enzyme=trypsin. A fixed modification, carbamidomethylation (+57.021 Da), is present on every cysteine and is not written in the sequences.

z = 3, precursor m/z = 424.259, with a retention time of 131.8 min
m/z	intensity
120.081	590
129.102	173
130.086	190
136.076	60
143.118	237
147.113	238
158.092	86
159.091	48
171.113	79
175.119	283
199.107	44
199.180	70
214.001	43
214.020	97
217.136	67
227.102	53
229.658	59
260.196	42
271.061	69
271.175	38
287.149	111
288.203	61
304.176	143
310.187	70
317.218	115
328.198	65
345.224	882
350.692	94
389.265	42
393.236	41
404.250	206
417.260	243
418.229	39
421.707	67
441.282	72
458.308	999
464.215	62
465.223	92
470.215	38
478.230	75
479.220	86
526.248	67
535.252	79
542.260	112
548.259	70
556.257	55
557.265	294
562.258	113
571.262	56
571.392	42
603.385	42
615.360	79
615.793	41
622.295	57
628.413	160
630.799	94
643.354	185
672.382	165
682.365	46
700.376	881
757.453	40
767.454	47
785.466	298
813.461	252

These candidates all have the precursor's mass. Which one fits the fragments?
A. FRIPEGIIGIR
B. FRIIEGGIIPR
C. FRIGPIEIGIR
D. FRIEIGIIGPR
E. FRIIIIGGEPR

FRIPEGIIGIR (A). The matched b and y ions number 14 for A, 3 for B, 8 for C, 3 for D and 3 for E.

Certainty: 0.99
Annotation:
- y4, 458.308
- y3, 345.224
- b6, 700.376
- Imm-F, 120.081
- a7, 785.466
- y1, 175.119
- b7, 813.461
- b3, 417.260
- GI-CO internal, 143.118
- b5, 643.354
- a6, 672.382
- y6, 628.413
- b2, 304.176
- b2-NH3, 287.149
- b6++, 350.692
- y1-NH3, 158.092
- a5, 615.360
- GI internal, 171.113
- y4-NH3, 441.282
- y3-NH3, 328.198
- y2, 288.203
- y4++, 229.658
- PE internal, 227.102
- b6-H2O, 682.365
- PE-CO internal, 199.107
- y5, 571.392
- a3, 389.265
- y7, 757.453
- y2-NH3, 271.175